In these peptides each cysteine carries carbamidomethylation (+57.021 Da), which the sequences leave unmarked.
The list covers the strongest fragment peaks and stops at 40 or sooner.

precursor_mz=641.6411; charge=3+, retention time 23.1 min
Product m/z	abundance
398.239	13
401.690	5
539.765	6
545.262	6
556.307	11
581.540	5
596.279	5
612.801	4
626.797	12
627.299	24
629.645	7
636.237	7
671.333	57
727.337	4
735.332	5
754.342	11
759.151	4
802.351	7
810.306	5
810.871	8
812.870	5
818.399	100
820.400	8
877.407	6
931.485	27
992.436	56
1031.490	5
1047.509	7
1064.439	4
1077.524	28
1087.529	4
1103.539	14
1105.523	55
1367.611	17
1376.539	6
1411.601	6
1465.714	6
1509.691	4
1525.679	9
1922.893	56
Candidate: FRPGTSSSGDLFDTGPPGK, probability 90%
Mods: none; Monoisotopic mass: 1921.9170 Da; Precursor error: -8.1 ppm; Species: Periconia digitata; Measured neutral mass: 1921.901 Da; Stretches of unproven order: F1-S8, T14-G15, P16-K19
Peaks accounted for:
| m/z | ion |
|---|---|
| 398.239 | y4 |
| 401.690 | b8-H2O 2+ |
| 556.307 | y6 |
| 626.797 | b12 2+ |
| 671.333 | y7 |
| 754.342 | b15-H2O 2+ |
| 818.399 | y8 |
| 820.400 | b8 |
| 877.407 | b9 |
| 931.485 | y9 |
| 992.436 | b10 |
| 1077.524 | a11 |
| 1087.529 | b11-H2O |
| 1103.539 | y11 |
| 1105.523 | b11 |
| 1367.611 | b13 |
| 1525.679 | b15 |

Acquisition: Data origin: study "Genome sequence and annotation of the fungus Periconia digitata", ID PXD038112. Species: Periconia digitata. The digestion used trypsin. For these measurements the instrument was timsTOF Pro.